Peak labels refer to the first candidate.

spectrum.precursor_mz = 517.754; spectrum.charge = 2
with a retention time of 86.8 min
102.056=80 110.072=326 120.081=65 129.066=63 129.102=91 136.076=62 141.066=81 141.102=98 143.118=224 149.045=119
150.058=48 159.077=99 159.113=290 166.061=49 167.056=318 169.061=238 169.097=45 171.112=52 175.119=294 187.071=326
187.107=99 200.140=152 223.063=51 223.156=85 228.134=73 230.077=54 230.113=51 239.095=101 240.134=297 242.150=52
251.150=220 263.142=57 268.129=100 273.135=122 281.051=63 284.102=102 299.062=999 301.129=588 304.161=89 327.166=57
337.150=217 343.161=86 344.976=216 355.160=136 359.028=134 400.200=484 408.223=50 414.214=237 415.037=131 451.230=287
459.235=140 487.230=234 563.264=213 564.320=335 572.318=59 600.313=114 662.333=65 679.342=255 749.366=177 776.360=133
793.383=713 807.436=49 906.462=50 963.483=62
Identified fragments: {"y1 +M": 150.058, "y2 +L": 263.142, "y3 +H": 400.200, "y4 +Y": 563.264, "y5 +V": 662.333, "y6 +S": 749.366, "b2 +EG": 187.071, "b2-H2O": 169.061, "b3-H2O": 268.129, "b4-H2O": 355.160, "a1": 102.056, "a2": 159.077, "YHL internal": 414.214, "SVYH internal": 487.230, "Imm-H": 110.072, "Imm-Y": 136.076}
Best match: EGVSVYHLM
P(correct): 0.99
Lower-ranked matches: nothing close
PTMs: none; Chemical formula: C46H71N11O14S; Calculated monoisotopic mass: 1033.4903 Da; Bond coverage: 7 of 8; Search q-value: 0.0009; Precursor neutral mass: 1033.493 Da; Cleavage: one end was not made by the enzyme

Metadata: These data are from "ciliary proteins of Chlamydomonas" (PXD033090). The biological source of the sample is Chlamydomonas reinhardtii. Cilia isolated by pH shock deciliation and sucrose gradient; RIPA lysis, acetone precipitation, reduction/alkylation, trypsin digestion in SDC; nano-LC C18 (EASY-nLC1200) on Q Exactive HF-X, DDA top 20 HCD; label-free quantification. Recorded for this sample: strain: 21gr (CC-1690, mt+); genotype: wild type; material: cilia. Enzymatic digestion was performed using trypsin. Acquired with HCD fragmentation.